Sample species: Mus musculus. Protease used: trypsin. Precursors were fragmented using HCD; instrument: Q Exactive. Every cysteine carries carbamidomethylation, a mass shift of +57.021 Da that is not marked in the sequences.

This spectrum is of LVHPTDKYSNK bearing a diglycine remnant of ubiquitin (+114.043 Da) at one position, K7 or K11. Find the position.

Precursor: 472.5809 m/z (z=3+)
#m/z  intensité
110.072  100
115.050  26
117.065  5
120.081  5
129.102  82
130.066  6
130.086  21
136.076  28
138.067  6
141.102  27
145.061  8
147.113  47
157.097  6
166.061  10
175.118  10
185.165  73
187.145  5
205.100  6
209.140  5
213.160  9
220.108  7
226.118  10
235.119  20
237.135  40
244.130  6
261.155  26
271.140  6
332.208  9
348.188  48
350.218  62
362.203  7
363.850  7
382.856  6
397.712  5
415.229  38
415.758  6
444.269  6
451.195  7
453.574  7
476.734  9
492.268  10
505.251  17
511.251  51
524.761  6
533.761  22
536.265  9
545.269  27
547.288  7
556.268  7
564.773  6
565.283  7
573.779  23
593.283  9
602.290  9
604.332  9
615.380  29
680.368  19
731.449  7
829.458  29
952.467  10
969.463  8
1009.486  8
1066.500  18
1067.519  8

The location is K7: LVHPTDK[+114.0429]YSNK. Agreement with y1 at 147.113, y3 at 348.188 and y4 at 511.251 is found for K7 but not for K11.

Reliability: 0.99
Peak annotations:
- 110.07: imm H
- 129.10: y1-H2O
- 185.17: a2
- 350.22: b3
- 511.25: y4
- 348.19: y3
- 147.11: y1
- 237.14: VH internal
- 136.08: imm Y
- 261.16: y2
- 533.76: y8++
- 130.09: y1-NH3
- 235.12: HP internal
- 213.16: b2
- 602.29: y9++
- 332.21: b3-H2O
- 593.28: y9-H2O++
- 969.46: y7
- 556.27: PTDK[+114.0429] internal
- 451.20: HPTD internal
- 244.13: y2-NH3
- 524.76: y8-H2O++
- 209.14: VH-CO internal